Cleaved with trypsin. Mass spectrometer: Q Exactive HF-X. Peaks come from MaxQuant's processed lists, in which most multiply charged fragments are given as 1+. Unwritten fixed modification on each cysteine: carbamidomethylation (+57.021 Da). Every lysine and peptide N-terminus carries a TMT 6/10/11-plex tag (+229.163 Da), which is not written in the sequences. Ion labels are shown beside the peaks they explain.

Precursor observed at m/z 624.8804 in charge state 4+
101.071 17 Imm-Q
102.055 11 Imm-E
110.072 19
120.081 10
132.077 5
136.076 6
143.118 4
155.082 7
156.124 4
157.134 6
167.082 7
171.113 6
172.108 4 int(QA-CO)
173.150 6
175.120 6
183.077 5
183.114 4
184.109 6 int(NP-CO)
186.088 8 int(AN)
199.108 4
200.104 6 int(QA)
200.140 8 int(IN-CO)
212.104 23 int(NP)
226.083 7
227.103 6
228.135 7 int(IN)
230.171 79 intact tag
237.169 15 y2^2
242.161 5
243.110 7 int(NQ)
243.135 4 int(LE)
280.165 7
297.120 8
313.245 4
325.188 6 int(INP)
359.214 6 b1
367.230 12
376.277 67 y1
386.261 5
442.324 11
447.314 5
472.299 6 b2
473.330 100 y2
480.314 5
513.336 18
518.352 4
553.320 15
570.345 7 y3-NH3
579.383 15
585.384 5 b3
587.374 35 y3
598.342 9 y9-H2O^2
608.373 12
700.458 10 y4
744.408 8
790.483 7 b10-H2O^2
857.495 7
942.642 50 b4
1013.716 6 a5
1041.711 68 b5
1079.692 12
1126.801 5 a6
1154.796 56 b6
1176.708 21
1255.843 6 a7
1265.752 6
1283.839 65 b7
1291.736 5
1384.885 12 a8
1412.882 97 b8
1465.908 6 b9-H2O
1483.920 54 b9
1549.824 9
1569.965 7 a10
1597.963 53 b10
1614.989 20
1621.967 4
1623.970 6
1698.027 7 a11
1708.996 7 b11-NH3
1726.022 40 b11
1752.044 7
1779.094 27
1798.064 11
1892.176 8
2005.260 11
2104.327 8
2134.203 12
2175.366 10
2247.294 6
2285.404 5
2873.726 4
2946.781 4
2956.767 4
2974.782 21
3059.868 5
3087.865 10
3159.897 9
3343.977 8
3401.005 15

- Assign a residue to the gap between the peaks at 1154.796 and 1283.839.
  Peak-to-peak difference 129.043; matches glutamate (E), residue mass 129.043.

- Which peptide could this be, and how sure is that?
  ELIKVLEEANQAINPK
Match confidence: secure
Alternative assignments: none close

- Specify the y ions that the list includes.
  y1, y2, y3 and y4.

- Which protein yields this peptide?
  Probable ATP-dependent RNA helicase DDX17 (DDX17, Q92841), residues 532 to 547.

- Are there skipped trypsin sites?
  1 in total, after K4.